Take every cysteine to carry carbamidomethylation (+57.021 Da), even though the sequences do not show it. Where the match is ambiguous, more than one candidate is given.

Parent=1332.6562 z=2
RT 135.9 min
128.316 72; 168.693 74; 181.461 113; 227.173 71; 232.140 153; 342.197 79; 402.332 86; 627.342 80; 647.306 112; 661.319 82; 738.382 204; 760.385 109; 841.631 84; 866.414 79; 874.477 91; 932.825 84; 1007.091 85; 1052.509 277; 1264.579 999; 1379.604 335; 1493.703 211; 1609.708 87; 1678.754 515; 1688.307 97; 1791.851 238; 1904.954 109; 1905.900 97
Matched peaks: 232.140: y2 +GR; 738.382: y6; 1052.509: y9 +QAD; 1264.579: y11 +PD; 1379.604: y12 +D; 1678.754: y15 +GEI; 1791.851: y16 +L; 1904.954: y17 +L; 647.306: b6; 760.385: b7 +L
Putative IDs:
  AFVDVDLLLGEIDPDQADITYEGR (90%)
Chemical formula: C118H182N28O42
Calculated monoisotopic mass: 2663.2966 Da
Matched intensity: 66%
Cleavages seen: 9 of 23
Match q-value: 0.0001
Species: Homo sapiens

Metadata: Origin (species): Homo sapiens. Recorded for this sample: strain: HEK293T; material: cells; genotype: overexpression of FLAG-tagged LARS; extract: anti-FLAG affinity purification, in-gel digest of LARS band. The digesting enzyme was trypsin. The instrument used was Orbitrap Eclipse.